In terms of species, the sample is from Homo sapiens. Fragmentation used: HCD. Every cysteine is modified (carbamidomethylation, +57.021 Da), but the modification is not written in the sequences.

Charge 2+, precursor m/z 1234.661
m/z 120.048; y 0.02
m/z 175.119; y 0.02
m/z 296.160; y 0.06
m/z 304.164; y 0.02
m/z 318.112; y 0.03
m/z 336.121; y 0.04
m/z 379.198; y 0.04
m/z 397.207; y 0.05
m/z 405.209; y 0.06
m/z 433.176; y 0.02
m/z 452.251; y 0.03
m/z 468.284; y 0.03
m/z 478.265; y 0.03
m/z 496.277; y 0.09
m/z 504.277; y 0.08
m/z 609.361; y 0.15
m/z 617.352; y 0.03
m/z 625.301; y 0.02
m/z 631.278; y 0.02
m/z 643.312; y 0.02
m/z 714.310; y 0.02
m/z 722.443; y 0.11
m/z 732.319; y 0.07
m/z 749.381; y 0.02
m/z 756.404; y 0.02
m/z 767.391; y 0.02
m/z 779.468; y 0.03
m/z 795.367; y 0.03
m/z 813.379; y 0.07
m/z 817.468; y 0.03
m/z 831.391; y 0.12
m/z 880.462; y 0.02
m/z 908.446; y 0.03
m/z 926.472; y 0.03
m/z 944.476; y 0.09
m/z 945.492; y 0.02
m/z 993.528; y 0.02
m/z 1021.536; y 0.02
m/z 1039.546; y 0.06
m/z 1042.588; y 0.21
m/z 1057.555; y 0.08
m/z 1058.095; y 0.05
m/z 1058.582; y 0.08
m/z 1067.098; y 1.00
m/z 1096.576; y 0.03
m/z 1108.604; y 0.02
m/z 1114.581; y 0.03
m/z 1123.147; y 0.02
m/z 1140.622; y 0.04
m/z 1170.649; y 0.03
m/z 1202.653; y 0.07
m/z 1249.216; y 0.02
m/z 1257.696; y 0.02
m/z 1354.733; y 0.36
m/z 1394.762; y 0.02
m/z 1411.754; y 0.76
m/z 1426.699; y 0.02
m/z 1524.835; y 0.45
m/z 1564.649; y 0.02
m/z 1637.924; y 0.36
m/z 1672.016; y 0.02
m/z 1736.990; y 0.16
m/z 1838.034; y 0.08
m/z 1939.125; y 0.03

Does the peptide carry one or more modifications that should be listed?
Yes, oxidation on M3.

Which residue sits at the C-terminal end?
It is arginine (R).

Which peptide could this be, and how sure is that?
1. STM[Oxidation]PPTTVILGPSQPQSLIVTER (99%)

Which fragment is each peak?
175.119 (y(1)), 296.160 (int. PPT), 304.164 (y(2)), 318.112 (b(3)-H2O), 336.121 (b(3)), 397.207 (int. PPTT), 405.209 (y(3)), 433.176 (b(4)), 496.277 (int. PPTTV), 504.277 (y(4)), 609.361 (int. PPTTVI), 631.278 (b(6)), 714.310 (b(7)-H2O), 732.319 (b(7)), 767.391 (b(8)-CH4SO), 813.379 (b(8)-H2O), 831.391 (b(8)), 926.472 (b(9)-H2O), 944.476 (b(9)), 1039.546 (b(10)-H2O), 1042.588 (y(9)), 1057.555 (b(10)), 1058.095 (y(20)-H2O 2+), 1058.582 (y(20)-NH3 2+), 1067.098 (y(20) 2+), 1096.576 (b(11)-H2O), 1114.581 (b(11)), 1140.622 (y(21) 2+), 1170.649 (y(10)), 1202.653 (prec-CH4SO 2+), 1354.733 (y(12)), 1411.754 (y(13)), 1524.835 (y(14)), 1637.924 (y(15)), 1736.990 (y(16)), 1838.034 (y(17))

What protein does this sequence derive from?
Desmoglein-2 (DSG2, Q14126), residues 944 to 966.